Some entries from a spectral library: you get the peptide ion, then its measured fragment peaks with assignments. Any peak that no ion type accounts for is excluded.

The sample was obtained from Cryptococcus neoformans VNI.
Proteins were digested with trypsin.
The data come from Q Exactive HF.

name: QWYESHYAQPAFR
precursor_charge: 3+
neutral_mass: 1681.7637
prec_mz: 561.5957
Mz: [136.076,490.277,101.071,555.591,84.045,110.072,684.820,245.642,407.169,70.066,689.372,175.119,287.150,298.119,102.055,618.335,603.288,538.767,495.250,588.246,120.081,488.701,293.113,225.098,524.219,297.135,594.283,393.223]
rel: [100,96,45,44,27,22,22,22,21,20,19,19,19,19,16,15,14,14,13,11,10,10,10,10,9,9,8,7]
annotation: ["Y immonium","y4","a1","precursor-18(3+)","E-18 immonium","H immonium","y11(2+)","y4(2+)","b6-18(2+)","P immonium","y6","y1","a2","b2-17","E immonium","y5","y10(2+)","y9(2+)","y8(2+)","b9-18(2+)","F immonium","b7-18(2+)","YE internal","SH internal","b8-18(2+)","b2-18","y10-18(2+)","y3"]
Probability: 99%

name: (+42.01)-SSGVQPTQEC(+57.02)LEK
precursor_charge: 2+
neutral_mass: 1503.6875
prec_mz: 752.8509
Mz: [274.103,373.171,256.093,345.176,147.113,72.081,372.187,129.102,244.129,86.097,309.155,101.071,228.134,1004.468,327.166,557.762,549.266,157.097,276.154,355.160,566.769,483.222,285.154,70.066,501.230]
rel: [100,83,42,36,16,12,11,10,9,9,9,8,8,7,6,6,5,5,5,5,4,4,4,4,3]
annotation: ["b3","b4","b3-18","a4","y1","V immonium","SGVQ internal","y1-18","SGV internal","L/I immonium","QPT-18 internal","Q immonium","VQ internal","y8","QPT internal","y9-18(2+)","y4","GV internal","y2","b4-18","y9(2+)","b5-18","GVQ internal","P immonium","b5"]
Probability: 99%